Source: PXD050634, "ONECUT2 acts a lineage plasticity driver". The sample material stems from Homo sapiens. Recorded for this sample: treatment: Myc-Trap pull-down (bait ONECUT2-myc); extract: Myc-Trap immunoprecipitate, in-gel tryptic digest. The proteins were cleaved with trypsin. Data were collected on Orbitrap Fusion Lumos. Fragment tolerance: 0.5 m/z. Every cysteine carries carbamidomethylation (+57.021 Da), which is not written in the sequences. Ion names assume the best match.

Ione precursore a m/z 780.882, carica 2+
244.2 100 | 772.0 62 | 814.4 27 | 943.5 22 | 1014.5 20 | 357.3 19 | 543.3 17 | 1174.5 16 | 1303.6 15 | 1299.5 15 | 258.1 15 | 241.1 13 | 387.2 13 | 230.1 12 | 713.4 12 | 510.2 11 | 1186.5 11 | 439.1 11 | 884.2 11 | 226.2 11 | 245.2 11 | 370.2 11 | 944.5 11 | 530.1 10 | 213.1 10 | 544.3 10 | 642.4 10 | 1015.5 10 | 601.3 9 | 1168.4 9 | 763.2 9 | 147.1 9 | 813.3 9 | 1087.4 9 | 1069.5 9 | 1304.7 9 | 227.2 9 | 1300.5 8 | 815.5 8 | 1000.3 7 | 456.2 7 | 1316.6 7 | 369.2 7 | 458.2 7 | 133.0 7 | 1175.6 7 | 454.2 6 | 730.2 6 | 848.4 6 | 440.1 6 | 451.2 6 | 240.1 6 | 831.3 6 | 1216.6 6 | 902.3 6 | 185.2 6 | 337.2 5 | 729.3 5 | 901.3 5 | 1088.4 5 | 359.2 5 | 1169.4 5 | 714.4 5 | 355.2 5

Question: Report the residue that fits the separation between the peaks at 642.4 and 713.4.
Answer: The interval measures 71.0 and matches alanine (A), residue mass 71.0.

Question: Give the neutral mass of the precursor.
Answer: Computed: 1559.749 Da. Method: (m/z − 1.00728) × 2.

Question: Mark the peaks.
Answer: y2 (244.2), p-H2O 2+ (772.0), y8 (814.4), y9 (943.5), y10 (1014.5), y3 (357.3), y5 (543.3), y11 (1174.5), y12 (1303.6), b12-H2O (1299.5), b2 (258.1), b2-NH3 (241.1), b3 (387.2), a2 (230.1), y7 (713.4), b11-H2O (1186.5), y2-H2O (226.2), b3-NH3 (370.2), y9 M+1 (944.5), b4-NH3 (530.1), y6 (642.4), y10 M+1 (1015.5), b5-NH3 (601.3), y1 (147.1), b10-H2O (1087.4), y12 M+1 (1304.7), y8 M+1 (815.5), b9-H2O (1000.3), y4 (456.2), b3-H2O (369.2), y11 M+1 (1175.6), b6-NH3 (730.2), b7 (848.4), b2-H2O (240.1), b7-NH3 (831.3), b8-NH3 (902.3), b6-H2O (729.3), b8-H2O (901.3), a3 (359.2), y7 M+1 (714.4)

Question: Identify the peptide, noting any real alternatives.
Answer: QEECAETAVSVIPK
Match confidence: 99%

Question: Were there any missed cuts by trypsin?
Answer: No.

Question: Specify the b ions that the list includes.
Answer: b2, b3 and b7.

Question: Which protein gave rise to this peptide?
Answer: Disks large-associated protein 5 (DLGAP5, Q15398), residues 589 to 602.